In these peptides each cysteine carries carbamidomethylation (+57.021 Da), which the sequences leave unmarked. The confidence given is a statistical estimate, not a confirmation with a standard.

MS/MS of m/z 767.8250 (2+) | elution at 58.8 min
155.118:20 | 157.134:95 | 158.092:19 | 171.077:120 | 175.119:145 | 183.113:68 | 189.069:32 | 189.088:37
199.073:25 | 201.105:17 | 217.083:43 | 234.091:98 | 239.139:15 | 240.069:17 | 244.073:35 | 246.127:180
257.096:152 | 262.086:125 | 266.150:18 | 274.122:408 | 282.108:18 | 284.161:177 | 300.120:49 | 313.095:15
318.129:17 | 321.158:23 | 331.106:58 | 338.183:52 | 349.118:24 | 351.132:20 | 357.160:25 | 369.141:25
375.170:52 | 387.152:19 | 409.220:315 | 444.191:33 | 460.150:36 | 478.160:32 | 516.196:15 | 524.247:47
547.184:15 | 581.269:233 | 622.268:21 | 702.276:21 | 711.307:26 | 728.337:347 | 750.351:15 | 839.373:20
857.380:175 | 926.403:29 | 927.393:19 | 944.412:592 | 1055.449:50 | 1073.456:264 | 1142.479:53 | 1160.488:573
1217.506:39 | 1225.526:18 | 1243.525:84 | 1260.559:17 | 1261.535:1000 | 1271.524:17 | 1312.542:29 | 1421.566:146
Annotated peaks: 1261.535: y11 | 944.412: y8 | 1160.488: y10 | 274.122: b2 | 728.337: y6 | 409.220: y3 | 1073.456: y9 | 581.269: y5 | 246.127: a2 | 857.380: y7 | 1421.566: y12 | 175.119: y1 | 262.086: int. CT | 171.077: int. TS-H2O | 234.091: int. CT-CO | 1243.525: y11-H2O | 331.106: int. CTS-H2O | 1142.479: y10-H2O | 338.183: y2 | 375.170: b3 | 1055.449: y9-H2O | 300.120: int. TSE-H2O | 524.247: y4 | 217.083: int. SE | 189.088: int. TS | 244.073: int. CT-H2O | 444.191: b4-H2O | 478.160: int. CTSE | 926.403: y8-H2O | 711.307: y6-NH3 | 199.073: int. SE-H2O | 357.160: b3-H2O | 349.118: int. CTS | 321.158: y2-NH3 | 702.276: y12-H2O++ | 622.268: y11-H2O++ | 839.373: y7-H2O | 158.092: y1-NH3 | 927.393: y8-NH3 | 318.129: int. TSE
First choice: ICTSESEFGN[Deamidated]AYR
How sure: almost certain
Modified residues: deamidation on N10 | Chemical formula: C64H95N17O25S | Theoretical neutral mass: 1533.6406 Da | Precursor error: -3.3 ppm | Share of listed intensity explained: 86% | Bond coverage: 12 of 12 | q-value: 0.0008

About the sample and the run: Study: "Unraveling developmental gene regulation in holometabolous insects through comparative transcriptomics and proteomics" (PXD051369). Sample: Bombyx mori. Conditions of this sample: material: whole animal; time: egg, freshly laid (white); stage: egg. Protease for the digest: trypsin. MS2 spectra: HCD, acquired on Orbitrap Exploris 480.